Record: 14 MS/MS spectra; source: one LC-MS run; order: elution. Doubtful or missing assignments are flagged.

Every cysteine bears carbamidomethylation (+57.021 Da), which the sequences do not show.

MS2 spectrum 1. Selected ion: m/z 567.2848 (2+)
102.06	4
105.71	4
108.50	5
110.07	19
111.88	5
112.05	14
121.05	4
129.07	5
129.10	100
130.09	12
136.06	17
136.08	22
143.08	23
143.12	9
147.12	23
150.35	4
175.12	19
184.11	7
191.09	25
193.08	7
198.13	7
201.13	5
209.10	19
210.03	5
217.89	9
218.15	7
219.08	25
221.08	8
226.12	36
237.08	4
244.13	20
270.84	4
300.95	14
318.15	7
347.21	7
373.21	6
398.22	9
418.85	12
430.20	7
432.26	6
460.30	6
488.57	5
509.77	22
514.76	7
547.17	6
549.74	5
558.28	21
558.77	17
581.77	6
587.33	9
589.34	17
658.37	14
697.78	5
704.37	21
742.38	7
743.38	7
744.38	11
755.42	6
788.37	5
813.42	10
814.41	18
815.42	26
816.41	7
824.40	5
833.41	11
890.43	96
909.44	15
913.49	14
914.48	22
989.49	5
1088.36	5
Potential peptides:
1. DKGEN(+0.98)ELTAR (99%)
Chemical formula: C45H76N14O20 | Monoisotopic mass: 1132.5360 Da | Matched intensity: 31% | Residues the ladder does not order: T8-A9
Annotation: [(890.43, "y8"), (226.12, "b2-H2O"), (509.77, "y9++"), (558.28, "precursor-H2O++"), (704.37, "y6"), (244.13, "b2"), (175.12, "y1"), (558.77, "precursor-NH3++"), (589.34, "y5"), (833.41, "y7"), (430.20, "b4"), (347.21, "y3"), (460.30, "y4"), (102.06, "imm. E")]

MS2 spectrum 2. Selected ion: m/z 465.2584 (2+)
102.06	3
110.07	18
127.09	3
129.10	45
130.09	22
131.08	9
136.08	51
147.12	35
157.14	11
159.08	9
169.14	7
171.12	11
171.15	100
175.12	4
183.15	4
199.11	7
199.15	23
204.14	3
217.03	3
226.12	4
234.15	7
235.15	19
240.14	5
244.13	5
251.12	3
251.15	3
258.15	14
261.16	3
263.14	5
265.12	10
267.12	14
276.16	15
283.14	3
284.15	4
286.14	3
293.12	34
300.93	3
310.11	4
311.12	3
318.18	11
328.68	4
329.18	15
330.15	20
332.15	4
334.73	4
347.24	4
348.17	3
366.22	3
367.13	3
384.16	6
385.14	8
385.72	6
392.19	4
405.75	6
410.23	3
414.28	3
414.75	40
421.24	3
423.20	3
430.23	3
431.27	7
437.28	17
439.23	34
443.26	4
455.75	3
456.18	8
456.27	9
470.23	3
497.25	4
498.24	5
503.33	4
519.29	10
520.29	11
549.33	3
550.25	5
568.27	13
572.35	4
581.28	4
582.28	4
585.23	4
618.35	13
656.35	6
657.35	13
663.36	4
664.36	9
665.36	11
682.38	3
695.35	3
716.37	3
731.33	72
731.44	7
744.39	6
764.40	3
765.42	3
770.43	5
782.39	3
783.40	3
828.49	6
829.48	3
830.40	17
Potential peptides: no confident match

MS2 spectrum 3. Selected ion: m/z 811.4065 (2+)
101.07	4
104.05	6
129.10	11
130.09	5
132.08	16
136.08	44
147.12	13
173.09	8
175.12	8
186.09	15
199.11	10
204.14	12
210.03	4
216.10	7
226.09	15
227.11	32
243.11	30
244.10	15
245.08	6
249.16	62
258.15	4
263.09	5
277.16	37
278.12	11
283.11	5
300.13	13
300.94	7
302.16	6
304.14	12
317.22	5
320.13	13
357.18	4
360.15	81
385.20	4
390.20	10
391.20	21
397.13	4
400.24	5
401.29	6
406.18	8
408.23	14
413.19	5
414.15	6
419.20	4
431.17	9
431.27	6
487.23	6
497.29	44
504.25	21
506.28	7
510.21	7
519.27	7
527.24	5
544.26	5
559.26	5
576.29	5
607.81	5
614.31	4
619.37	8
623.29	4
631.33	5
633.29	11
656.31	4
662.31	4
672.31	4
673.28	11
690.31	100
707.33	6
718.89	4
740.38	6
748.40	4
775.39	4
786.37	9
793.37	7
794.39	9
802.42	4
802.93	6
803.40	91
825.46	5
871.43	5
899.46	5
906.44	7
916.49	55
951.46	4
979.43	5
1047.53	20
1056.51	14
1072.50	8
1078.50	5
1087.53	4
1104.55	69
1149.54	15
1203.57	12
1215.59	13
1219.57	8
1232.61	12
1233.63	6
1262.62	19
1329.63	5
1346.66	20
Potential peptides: unknown

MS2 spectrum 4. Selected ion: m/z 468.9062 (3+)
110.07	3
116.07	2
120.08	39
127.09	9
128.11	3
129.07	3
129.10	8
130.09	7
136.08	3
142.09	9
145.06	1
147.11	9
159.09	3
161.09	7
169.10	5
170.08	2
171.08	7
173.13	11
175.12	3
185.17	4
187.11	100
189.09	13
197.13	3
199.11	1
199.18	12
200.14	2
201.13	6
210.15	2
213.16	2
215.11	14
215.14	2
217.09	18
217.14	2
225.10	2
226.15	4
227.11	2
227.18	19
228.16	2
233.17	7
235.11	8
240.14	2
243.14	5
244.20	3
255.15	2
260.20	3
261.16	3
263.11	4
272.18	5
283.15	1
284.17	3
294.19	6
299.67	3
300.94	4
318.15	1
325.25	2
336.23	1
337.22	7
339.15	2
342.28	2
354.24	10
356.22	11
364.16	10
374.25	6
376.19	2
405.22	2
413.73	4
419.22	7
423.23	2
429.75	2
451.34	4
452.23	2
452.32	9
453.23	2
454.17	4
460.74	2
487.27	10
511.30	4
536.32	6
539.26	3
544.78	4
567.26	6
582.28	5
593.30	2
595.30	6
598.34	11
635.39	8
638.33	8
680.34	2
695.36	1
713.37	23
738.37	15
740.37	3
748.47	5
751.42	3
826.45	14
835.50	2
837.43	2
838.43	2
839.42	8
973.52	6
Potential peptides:
1. DVTDFLDSHNIK at M+1 (99%)
Chemical formula: C61H94N16O22 | Monoisotopic mass: 1402.6729 Da | Matched intensity: 56% | Residues the ladder does not order: D1-V2
Annotation: [(187.11, "a2"), (120.08, "imm. F"), (713.37, "y6"), (217.09, "TD internal"), (215.11, "b2"), (826.45, "y7"), (189.09, "TD-CO internal"), (173.13, "VT-CO internal"), (598.34, "y5"), (487.27, "y8++"), (364.16, "TDF internal"), (147.11, "y1"), (129.10, "y1-H2O"), (235.11, "DF-CO internal"), (233.17, "FL-CO internal"), (130.09, "y1-NH3"), (973.52, "y8"), (201.13, "VT internal"), (595.30, "y10++"), (374.25, "y3"), (544.78, "y9++"), (263.11, "DF internal"), (454.17, "DSHN internal"), (511.30, "y4"), (413.73, "y7++"), (261.16, "FL internal"), (110.07, "imm. H"), (299.67, "y5++"), (260.20, "y2"), (339.15, "SHN internal"), (376.19, "DFL internal"), (225.10, "SH internal"), (452.23, "SHNI internal"), (695.36, "y6-H2O")]

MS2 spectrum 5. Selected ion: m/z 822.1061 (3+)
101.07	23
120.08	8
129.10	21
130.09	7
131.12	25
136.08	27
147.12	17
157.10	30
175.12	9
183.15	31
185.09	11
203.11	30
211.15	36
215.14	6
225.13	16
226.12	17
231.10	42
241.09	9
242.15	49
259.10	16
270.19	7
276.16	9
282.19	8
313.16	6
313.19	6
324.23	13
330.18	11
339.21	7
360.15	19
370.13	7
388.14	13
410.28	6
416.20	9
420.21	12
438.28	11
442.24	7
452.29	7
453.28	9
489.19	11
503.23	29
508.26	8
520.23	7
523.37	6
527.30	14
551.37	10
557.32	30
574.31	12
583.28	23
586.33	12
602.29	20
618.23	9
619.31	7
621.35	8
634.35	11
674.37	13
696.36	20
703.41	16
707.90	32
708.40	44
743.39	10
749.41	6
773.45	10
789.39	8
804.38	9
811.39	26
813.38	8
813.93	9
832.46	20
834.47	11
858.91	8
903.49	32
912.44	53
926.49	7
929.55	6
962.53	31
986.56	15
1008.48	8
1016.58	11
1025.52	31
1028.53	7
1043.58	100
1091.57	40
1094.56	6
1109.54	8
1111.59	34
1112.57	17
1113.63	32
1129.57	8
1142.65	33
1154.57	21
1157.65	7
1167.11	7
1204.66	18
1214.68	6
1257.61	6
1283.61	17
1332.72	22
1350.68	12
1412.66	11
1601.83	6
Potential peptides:
1. IQADAIHIGQSDTPLAETVEQVK at M+1 (99%)
Chemical formula: C106H175N29O38 | Monoisotopic mass: 2462.2653 Da | Matched intensity: 21% | Residues the ladder does not order: I1-Q2, D4-I6, G9-D12, T18-V22
Annotation: [(242.15, "b2"), (1111.59, "y21++"), (903.49, "y8"), (1113.63, "y10"), (557.32, "y10++"), (101.07, "imm. Q"), (129.10, "y1-H2O"), (832.46, "y7"), (147.12, "y1"), (225.13, "b2-NH3"), (703.41, "y6"), (1350.68, "b13"), (1016.58, "y9"), (130.09, "y1-NH3"), (1167.11, "y22-NH3++"), (926.49, "y17++"), (1214.68, "y11"), (749.41, "b7"), (313.19, "b3"), (1601.83, "y15")]

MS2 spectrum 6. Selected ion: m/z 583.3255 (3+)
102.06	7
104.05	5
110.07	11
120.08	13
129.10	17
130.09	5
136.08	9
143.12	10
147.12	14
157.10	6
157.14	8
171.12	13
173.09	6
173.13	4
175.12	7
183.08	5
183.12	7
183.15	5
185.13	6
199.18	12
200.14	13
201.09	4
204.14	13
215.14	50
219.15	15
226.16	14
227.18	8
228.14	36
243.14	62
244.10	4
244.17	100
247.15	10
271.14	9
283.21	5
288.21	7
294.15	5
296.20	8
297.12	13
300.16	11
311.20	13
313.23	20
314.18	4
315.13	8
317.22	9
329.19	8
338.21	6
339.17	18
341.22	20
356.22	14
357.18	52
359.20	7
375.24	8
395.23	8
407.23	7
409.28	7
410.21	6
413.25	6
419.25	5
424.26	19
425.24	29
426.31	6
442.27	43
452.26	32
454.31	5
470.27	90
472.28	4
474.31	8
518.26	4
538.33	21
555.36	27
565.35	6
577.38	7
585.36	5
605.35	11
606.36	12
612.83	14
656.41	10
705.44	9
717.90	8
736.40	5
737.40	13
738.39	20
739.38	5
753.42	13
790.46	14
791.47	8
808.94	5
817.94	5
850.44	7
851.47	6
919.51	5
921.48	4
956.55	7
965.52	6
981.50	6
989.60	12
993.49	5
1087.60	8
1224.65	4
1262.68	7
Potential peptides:
1. IEAPIHMSNVALLDPK (99%)
Chemical formula: C78H130N20O23S | Monoisotopic mass: 1746.9338 Da | Matched intensity: 36% | Residues the ladder does not order: P4-I5, S8-V10
Annotation: [(244.17, "y2"), (470.27, "y9-NH3++"), (243.14, "b2"), (215.14, "a2"), (129.10, "y1-H2O"), (147.12, "y1"), (612.83, "y11++"), (226.16, "y2-H2O"), (753.42, "y14++"), (110.07, "imm. H"), (656.41, "y6"), (1087.60, "y10"), (717.90, "y13++"), (956.55, "y9"), (102.06, "imm. E"), (359.20, "y3"), (419.25, "APIH internal"), (585.36, "y5"), (104.05, "imm. M"), (817.94, "y15++"), (808.94, "y15-H2O++"), (130.09, "y1-NH3"), (472.28, "y4"), (314.18, "b3"), (1224.65, "y11")]

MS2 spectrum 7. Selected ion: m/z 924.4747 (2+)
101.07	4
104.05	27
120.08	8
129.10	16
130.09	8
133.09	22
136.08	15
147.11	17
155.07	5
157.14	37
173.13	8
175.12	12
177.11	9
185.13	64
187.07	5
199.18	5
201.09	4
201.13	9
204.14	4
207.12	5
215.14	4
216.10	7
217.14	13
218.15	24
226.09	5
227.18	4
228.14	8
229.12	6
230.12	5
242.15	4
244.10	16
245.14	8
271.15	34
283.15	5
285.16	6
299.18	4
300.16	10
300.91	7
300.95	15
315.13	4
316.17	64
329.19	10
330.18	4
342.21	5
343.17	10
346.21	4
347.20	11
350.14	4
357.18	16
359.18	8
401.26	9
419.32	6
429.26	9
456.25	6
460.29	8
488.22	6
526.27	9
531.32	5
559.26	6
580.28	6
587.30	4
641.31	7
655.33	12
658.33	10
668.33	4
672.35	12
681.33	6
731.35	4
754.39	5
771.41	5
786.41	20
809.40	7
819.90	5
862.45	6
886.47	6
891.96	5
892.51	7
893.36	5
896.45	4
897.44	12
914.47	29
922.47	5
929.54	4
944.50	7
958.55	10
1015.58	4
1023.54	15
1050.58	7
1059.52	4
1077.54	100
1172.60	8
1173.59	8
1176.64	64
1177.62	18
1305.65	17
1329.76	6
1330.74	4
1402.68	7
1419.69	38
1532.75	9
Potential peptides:
1. ALMINEVYQN(-17.03)GTALEAK (70%)
Annotation: [(1077.54, "y10"), (316.17, "b3"), (185.13, "b2"), (1419.69, "y13"), (157.14, "a2"), (914.47, "y9"), (104.05, "imm. M"), (218.15, "y2"), (786.41, "y8"), (147.11, "y1"), (1305.65, "y12"), (244.10, "NE internal"), (129.10, "y1-H2O"), (357.18, "INE internal"), (136.08, "imm. Y"), (217.14, "LM-CO internal"), (897.44, "y9-NH3"), (655.33, "b6-NH3"), (672.35, "b6"), (347.20, "y3"), (343.17, "NEV internal"), (329.19, "y3-H2O"), (526.27, "b5-NH3"), (401.26, "a4"), (429.26, "b4"), (201.13, "y2-NH3"), (228.14, "IN internal"), (245.14, "LM internal"), (359.18, "MIN internal"), (460.29, "y4"), (130.09, "y1-NH3"), (216.10, "NE-CO internal"), (1402.68, "y13-NH3"), (229.12, "EV internal"), (488.22, "MINE internal"), (580.28, "y11-NH3++"), (456.25, "INEV internal"), (754.39, "b7-NH3"), (531.32, "y5"), (226.09, "QN(-17.03) internal"), (771.41, "b7"), (230.12, "GTA internal"), (101.07, "imm. Q"), (201.09, "EA internal"), (1059.52, "y10-H2O"), (896.45, "y9-H2O"), (330.18, "y3-NH3")]

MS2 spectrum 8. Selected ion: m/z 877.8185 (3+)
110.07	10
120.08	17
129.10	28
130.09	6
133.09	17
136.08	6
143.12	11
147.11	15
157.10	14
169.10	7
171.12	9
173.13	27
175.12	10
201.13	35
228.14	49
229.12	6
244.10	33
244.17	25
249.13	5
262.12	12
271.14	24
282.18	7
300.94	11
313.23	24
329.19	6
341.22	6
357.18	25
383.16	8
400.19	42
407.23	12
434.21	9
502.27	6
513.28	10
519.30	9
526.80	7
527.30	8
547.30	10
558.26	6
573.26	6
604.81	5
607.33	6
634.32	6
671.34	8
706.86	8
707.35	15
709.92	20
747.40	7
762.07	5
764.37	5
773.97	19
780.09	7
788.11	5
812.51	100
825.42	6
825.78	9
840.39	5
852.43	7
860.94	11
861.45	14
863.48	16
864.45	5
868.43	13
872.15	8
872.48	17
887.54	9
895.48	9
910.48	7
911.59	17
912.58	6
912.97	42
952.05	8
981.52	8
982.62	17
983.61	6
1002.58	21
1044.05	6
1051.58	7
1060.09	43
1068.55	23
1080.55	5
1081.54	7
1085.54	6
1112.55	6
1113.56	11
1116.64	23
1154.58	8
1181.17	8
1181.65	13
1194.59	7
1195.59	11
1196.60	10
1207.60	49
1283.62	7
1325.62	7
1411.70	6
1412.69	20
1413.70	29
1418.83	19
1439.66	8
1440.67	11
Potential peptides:
1. (+43.01)-LNELDTENIKPTTHAVPLTNVLR (80%)
Annotation: [(812.51, "y7"), (1060.09, "y19++"), (400.19, "b3"), (129.10, "a1"), (357.18, "NEL internal"), (271.14, "b2"), (1116.64, "y20++"), (1002.58, "y18++"), (709.92, "y13++"), (1418.83, "y13"), (773.97, "y14++"), (911.59, "y8"), (982.62, "y9"), (157.10, "b1"), (861.45, "b15++ isotope"), (860.94, "b15++"), (513.28, "b4"), (175.12, "y1"), (110.07, "imm. H"), (1196.60, "b10-NH3"), (887.54, "y16++"), (872.15, "precursor-NH3+++"), (383.16, "b3-NH3"), (1181.17, "y21++"), (952.05, "y17++"), (910.48, "b16++"), (852.43, "b15-NH3++"), (1051.58, "y19-NH3++"), (329.19, "LTN internal"), (1085.54, "b9"), (825.42, "b14++"), (607.33, "PTTHAV internal"), (840.39, "b7-H2O")]

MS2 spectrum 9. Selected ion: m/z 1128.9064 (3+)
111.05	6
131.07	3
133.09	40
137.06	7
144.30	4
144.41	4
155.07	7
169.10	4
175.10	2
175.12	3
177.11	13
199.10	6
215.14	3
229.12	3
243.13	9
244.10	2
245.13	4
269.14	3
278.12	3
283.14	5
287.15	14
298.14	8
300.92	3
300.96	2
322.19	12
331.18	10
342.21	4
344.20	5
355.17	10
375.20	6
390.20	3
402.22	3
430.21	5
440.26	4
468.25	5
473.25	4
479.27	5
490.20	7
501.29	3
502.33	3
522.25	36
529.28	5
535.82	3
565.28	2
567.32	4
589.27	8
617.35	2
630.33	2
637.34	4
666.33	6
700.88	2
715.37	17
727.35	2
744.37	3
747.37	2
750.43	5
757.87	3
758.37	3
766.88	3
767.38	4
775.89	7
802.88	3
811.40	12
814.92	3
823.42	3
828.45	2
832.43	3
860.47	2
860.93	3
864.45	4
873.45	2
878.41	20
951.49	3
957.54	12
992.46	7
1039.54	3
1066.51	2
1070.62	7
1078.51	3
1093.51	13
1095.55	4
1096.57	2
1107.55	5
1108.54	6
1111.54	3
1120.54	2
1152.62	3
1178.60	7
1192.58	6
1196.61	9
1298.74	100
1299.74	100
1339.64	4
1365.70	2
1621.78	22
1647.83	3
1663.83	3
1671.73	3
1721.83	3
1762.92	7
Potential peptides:
1. GLTEHVLSNGSTPAEGIVPANFVTNPDTGADFR at M+1 (99%)
Chemical formula: C147H227N41O51 | Monoisotopic mass: 3382.6430 Da | Matched intensity: 29% | Residues the ladder does not order: G1-V6, S8-N9, G10-S11, P13-E15, P19-A20, P26-D27, G29-D31
Annotation: [(1621.78, "y15"), (878.41, "y8"), (1093.51, "y10"), (811.40, "y15++"), (322.19, "y2"), (355.17, "PAEG internal"), (1196.61, "b12"), (298.14, "PAE internal"), (1178.60, "b12-H2O"), (992.46, "y9"), (1762.92, "b18"), (775.89, "b16++"), (1192.58, "y11"), (666.33, "y6"), (283.14, "y5++"), (750.43, "b7"), (430.21, "PANF internal"), (468.25, "PAEGI internal"), (529.28, "PANFV internal"), (637.34, "b6"), (767.38, "b16-NH3++"), (1095.55, "b11"), (1339.64, "y12"), (567.32, "PAEGIV internal"), (832.43, "b17++"), (766.88, "b16-H2O++"), (823.42, "b17-H2O++"), (860.93, "y16++"), (175.12, "y1"), (951.49, "b9"), (802.88, "y15-NH3++"), (565.28, "y5"), (1096.57, "b22++"), (873.45, "b18-NH3++"), (727.35, "y13++"), (244.10, "GAD internal"), (630.33, "PANFVT internal"), (747.37, "b15++")]

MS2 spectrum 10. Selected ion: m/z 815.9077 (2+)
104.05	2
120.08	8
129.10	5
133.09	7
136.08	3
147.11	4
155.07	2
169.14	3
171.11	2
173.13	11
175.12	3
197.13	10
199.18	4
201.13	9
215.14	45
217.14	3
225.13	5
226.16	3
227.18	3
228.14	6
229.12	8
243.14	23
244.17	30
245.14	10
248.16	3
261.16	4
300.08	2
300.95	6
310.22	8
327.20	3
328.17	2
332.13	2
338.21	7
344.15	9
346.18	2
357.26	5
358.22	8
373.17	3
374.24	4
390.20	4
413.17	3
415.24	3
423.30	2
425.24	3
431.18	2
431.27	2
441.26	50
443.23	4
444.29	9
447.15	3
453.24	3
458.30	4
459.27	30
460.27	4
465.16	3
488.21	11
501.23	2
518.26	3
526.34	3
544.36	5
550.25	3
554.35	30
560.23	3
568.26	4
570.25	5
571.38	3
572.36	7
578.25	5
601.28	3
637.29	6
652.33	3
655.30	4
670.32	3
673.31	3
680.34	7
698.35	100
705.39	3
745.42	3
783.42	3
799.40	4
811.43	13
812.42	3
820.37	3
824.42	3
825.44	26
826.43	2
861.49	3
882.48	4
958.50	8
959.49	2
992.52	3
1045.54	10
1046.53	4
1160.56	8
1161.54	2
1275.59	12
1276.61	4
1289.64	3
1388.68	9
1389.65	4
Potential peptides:
1. EILDDSFIPIDN(-17.03)EK (65%)
Annotation: [(698.35, "y6"), (215.14, "a2"), (243.14, "b2"), (811.43, "y7"), (1275.59, "y11"), (488.21, "y4"), (1045.54, "y9"), (344.15, "LDD internal"), (1388.68, "y12"), (958.50, "y8"), (120.08, "imm. F"), (1160.56, "y10"), (358.22, "FIP internal"), (680.34, "y6-H2O"), (338.21, "b3-H2O"), (225.13, "b2-H2O"), (129.10, "y1-H2O"), (147.11, "y1"), (655.30, "b6-H2O"), (568.26, "b5-H2O"), (673.31, "b6"), (453.24, "b4-H2O"), (373.17, "y3"), (601.28, "y5"), (431.18, "LDDS internal")]

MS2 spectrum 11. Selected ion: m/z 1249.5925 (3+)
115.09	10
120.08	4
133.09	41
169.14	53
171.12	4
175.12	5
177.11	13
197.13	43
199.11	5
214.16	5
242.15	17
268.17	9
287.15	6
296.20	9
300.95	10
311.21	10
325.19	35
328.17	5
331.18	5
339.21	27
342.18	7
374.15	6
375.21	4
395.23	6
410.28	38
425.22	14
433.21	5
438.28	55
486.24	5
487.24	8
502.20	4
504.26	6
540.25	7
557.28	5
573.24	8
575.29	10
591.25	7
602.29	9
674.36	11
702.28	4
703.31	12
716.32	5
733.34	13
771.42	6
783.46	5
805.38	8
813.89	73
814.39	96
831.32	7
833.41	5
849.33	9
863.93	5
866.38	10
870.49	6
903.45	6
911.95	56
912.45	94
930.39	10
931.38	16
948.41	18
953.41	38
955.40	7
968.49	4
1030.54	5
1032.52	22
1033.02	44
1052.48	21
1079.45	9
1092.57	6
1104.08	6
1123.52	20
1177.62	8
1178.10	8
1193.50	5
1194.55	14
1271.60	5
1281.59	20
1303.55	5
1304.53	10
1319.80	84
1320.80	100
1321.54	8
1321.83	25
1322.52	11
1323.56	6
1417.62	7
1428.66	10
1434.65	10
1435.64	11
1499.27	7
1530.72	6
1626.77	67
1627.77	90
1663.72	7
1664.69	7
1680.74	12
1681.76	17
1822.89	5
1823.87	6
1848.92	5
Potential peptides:
1. DLELVN(+0.98)QENPWAFAWIVDWPLFEYSEDFDR at M+2 (10%)
2. DGVLTASMTKEDNEDGYDDAFLNEVIEKDEIDR (10%)
3. DLELVNQENPWAFAWIVDWPLFEYSEDFDR at M+3 (10%)
4. DLELVNQEN(+0.98)PWAFAWIVDWPLFEYSEDFDR at M+2 (10%)
Annotation for the first candidate: [(931.38, "y7"), (1194.55, "y19-H2O++"), (1417.62, "y11"), (1530.72, "y24++"), (175.12, "y1"), (1303.55, "y10-NH3"), (120.08, "imm. F")]

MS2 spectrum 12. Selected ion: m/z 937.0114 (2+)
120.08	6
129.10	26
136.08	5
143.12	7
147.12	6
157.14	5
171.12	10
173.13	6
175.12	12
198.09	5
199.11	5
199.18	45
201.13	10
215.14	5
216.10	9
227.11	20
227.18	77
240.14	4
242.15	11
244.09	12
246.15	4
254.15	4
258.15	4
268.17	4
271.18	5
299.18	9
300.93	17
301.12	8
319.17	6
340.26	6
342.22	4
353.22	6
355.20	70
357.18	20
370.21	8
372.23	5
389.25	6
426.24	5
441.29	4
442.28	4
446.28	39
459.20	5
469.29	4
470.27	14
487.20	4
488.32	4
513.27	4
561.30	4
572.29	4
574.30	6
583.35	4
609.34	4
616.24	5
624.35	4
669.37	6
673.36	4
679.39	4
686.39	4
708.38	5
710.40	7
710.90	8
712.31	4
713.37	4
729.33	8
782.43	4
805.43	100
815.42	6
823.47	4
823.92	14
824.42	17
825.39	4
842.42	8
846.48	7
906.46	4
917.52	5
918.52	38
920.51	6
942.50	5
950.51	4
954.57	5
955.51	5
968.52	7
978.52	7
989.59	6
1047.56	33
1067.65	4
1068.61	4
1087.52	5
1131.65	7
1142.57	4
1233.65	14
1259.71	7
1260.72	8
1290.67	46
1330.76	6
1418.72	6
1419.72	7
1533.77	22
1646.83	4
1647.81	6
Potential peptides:
1. ILIN(+0.98)QGWELPFDGTIR (80%)
2. ILINQ(+0.98)GWELPFDGTIR (15%)
These differ only in where the modification sits.
Annotation for the first candidate: [(805.43, "y7"), (227.18, "b2"), (1290.67, "y11"), (199.18, "a2"), (446.28, "y4"), (918.52, "y8"), (1047.56, "y9"), (1533.77, "y13"), (357.18, "IN(+0.98)Q internal"), (824.42, "y14++ isotope"), (470.27, "LIN(+0.98)Q internal"), (1233.65, "y10"), (823.92, "y14++"), (175.12, "y1"), (301.12, "N(+0.98)QG internal"), (1419.72, "y12 isotope"), (1418.72, "y12"), (340.26, "b3"), (120.08, "imm. F"), (815.42, "y14-NH3++"), (955.51, "b8"), (271.18, "y2-NH3"), (215.14, "TI internal"), (708.38, "y6"), (372.23, "y3-NH3"), (487.20, "N(+0.98)QGW internal"), (561.30, "y5"), (583.35, "b5"), (1068.61, "b9"), (1646.83, "y14")]

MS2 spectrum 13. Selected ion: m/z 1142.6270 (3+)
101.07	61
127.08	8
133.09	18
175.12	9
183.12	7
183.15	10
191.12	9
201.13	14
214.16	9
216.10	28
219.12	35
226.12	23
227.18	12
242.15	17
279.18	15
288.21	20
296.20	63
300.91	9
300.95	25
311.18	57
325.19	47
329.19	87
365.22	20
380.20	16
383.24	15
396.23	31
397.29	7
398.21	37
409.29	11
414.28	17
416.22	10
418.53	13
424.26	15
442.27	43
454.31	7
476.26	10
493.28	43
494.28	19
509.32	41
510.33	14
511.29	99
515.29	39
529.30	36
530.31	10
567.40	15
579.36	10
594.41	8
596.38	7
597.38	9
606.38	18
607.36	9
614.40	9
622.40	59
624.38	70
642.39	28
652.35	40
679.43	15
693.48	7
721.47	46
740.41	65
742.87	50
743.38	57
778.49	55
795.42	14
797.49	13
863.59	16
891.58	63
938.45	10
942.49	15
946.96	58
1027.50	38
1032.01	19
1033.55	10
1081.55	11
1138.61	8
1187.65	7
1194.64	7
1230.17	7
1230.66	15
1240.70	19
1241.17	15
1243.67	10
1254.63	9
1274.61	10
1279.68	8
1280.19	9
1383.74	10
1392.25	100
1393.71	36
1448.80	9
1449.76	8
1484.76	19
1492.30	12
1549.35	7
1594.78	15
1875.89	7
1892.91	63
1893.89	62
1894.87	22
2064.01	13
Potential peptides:
1. LSQLSIPQVALLVGIPNSPNELNPYDHPEAAK at M+1 (90%)
Chemical formula: C154H246N40O48 | Monoisotopic mass: 3423.8038 Da | Matched intensity: 48% | Residues the ladder does not order: L1-S2, P7-Q8, G14-I15, P16-S18, P19-E21, L22-N23, P24-D26, P28-K32
Annotation: [(1392.25, "y26++"), (511.29, "b5-H2O"), (329.19, "b3"), (624.38, "b6-H2O"), (1892.91, "y17"), (101.07, "imm. Q"), (622.40, "PQVALL internal"), (946.96, "y17++"), (311.18, "b3-H2O"), (325.19, "PQV internal"), (442.27, "b4"), (509.32, "PQVAL internal"), (652.35, "y6"), (515.29, "y5"), (1027.50, "y9"), (529.30, "b5"), (396.23, "PQVA internal"), (642.39, "b6"), (1032.01, "y19++"), (414.28, "a4"), (424.26, "b4-H2O"), (1594.78, "y14"), (201.13, "b2"), (1492.30, "y28++"), (1081.55, "y20++"), (1383.74, "y26-NH3++"), (938.45, "y17-NH3++"), (1254.63, "y11"), (614.40, "a6"), (1448.80, "y27++"), (1279.68, "y24++"), (183.12, "b2-H2O"), (1875.89, "y17-NH3"), (1194.64, "y22++"), (1230.17, "y23++"), (397.29, "VALL internal")]

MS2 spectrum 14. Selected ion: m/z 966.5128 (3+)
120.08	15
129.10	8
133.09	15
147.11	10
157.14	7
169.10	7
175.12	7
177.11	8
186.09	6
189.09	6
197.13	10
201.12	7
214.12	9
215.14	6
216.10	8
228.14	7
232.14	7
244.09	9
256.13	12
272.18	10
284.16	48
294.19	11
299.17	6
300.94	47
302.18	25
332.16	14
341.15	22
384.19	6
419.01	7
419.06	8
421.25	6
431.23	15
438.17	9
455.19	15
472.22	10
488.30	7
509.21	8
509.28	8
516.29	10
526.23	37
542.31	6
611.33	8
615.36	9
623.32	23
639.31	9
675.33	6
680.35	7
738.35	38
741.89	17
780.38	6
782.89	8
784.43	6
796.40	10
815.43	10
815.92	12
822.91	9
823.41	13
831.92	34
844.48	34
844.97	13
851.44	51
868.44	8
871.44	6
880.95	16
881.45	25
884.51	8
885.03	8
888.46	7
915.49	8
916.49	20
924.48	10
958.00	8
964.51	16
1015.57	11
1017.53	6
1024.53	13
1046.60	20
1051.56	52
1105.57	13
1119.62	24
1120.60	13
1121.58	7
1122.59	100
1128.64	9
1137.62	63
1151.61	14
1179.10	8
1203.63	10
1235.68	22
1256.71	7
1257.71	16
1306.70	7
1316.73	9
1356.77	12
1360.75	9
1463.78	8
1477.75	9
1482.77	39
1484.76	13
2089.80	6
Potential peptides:
1. VNNTLIMHTLPGN(+0.98)ANAIASLIDNSQFK (85%)
2. VNNTLIMHTLPGNAN(+0.98)AIASLIDNSQFK (15%)
These differ only in where the modification sits.
Chemical formula: C126H205N35O41S | Monoisotopic mass: 2896.4753 Da | Matched intensity: 48% | Residues the ladder does not order: V1-N2, N3-T9, P11-A14, S24-Q25
Annotation for the first candidate: [(1122.59, "y10"), (1137.62, "b10"), (1051.56, "y9"), (851.44, "y7"), (738.35, "y6"), (526.23, "PGN(+0.98)ANA internal"), (831.92, "b16++"), (881.45, "y17++ isotope"), (1119.62, "b10-H2O"), (623.32, "y5"), (1235.68, "y11"), (341.15, "PGN(+0.98)A internal"), (880.95, "y17++"), (964.51, "y8"), (455.19, "PGN(+0.98)AN internal"), (120.08, "imm. F"), (1120.60, "b10-NH3"), (1105.57, "y10-NH3"), (823.41, "b16-NH3++"), (1024.53, "b9"), (294.19, "y2"), (147.11, "y1"), (796.40, "b15++"), (822.91, "b16-H2O++"), (244.09, "GN(+0.98)A internal"), (1477.75, "b14"), (214.12, "b2"), (129.10, "y1-H2O"), (509.28, "y4"), (888.46, "b17++"), (1306.70, "y12"), (299.17, "NAI internal")]

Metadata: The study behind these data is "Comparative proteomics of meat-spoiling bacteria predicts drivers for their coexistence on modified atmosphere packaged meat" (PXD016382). Sample conditions: material: bacterial cells; medium: meat simulation medium; time: exponential growth phase. The protease here was trypsin. How were the spectra acquired? On Q Exactive HF-X, using HCD.